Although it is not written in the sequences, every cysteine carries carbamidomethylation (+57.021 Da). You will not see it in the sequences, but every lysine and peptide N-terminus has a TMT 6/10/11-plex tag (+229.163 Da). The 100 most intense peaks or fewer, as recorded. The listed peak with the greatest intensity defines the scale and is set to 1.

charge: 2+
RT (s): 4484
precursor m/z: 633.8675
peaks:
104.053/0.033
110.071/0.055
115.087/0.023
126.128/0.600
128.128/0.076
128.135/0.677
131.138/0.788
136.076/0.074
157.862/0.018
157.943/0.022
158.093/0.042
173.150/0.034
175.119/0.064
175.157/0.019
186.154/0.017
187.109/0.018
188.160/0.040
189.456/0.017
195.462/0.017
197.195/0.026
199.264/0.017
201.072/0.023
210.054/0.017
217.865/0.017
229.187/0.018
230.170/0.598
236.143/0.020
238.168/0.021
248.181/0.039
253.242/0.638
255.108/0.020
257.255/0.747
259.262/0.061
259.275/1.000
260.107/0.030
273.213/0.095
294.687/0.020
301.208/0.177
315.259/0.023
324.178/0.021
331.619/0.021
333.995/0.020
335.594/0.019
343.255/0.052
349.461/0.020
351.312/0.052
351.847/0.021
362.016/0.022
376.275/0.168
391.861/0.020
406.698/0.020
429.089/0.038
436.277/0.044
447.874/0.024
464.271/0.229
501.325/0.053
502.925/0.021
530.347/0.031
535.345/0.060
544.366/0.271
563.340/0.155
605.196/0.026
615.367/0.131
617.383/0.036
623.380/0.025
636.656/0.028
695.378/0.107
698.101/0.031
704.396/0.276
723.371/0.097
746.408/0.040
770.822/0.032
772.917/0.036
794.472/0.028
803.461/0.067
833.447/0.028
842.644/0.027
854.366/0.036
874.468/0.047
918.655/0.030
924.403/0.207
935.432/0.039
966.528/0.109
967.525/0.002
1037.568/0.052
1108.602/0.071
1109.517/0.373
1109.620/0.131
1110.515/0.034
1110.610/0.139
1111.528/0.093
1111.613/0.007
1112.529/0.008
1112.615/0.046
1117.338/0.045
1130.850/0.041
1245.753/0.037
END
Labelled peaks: 376.275 y1 | 544.366 y3 | 704.396 y4 | 803.461 y5 | 966.528 y6 | 301.208 b1 | 464.271 b2 | 563.340 b3 | 723.371 b4 | 273.213 a1 | 436.277 a2 | 535.345 a3 | 695.378 a4 | 136.076 Imm-Y | 230.170 tag ion | 126.128 tag reporter | 128.128 tag reporter | 128.135 tag reporter | 131.138 tag reporter | 967.525 y6 isotope
Rank 1: AYVCPAK [high, 95%]
Elemental formula: C52[13C]8H97N11[15N]2O14S
Error: -0.3 ppm
Matched intensity: 46%
Backbone bonds with an ion: 5 of 6
From protein: Nicotinate phosphoribosyltransferase (MGAL_10B028760, A0A8B6D3L1)
Location: 470-476
Neutral mass: 1265.720 Da
Order not shown by the fragments: P5-A6

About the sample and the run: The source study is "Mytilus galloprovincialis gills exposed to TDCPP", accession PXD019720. Sample: Mytilus galloprovincialis. Experimental condition: run type: fraction series; material: gills; mixed conditions: control, solvent control (acetone) and TDCPP 10 µg/L at 7 and 28 days; extract: high pH reversed-phase peptide fraction; fraction: fraction 6. The protein sample was treated with trypsin for digestion. Instrument for these spectra: LTQ Orbitrap Elite.